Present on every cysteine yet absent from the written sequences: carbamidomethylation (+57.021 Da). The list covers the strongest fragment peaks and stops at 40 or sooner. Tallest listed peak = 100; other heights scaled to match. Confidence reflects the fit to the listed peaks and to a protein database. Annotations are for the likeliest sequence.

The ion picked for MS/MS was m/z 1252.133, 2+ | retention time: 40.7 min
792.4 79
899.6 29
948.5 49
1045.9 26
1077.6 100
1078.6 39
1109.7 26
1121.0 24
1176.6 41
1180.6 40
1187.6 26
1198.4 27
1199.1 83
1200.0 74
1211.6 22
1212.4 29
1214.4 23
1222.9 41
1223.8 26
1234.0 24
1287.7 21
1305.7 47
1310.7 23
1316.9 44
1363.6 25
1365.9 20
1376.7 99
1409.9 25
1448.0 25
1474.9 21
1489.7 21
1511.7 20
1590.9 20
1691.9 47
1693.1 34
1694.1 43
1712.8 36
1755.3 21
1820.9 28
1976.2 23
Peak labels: 1077.6 [y9], 1376.7 [y12], 792.4 [y6], 948.5 [y8], 1305.7 [y11], 1691.9 [y15], 1176.6 [y10], 1180.6 [b12-H2O], 1078.6 [y9 M+1], 1693.1 [y15 M+1], 1109.7 [b11-H2O], 1409.9 [b14-NH3], 1976.2 [y18], 1310.7 [b13-NH3], 1287.7 [y11-H2O], 1489.7 [y13], 1590.9 [y14]
Assignment: VTVIDGVQTTIAEVEGVDMEELR
Match confidence: high
Runners-up: nothing close
PTMs: none; Share of listed intensity explained: 50%; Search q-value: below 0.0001; Order not shown by the fragments: V1-D5, G6-Q8, G16-V17, D18-R23

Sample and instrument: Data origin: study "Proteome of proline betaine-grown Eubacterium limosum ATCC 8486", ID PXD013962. This one is from Eubacterium limosum. Recorded for this sample: strain: ATCC 8486; material: cells; medium: defined medium with 50 mM proline betaine; treatment: growth substrate proline betaine. The enzyme used for digestion was trypsin. Acquired on Orbitrap Fusion. Fragment tolerance: 0.5 m/z.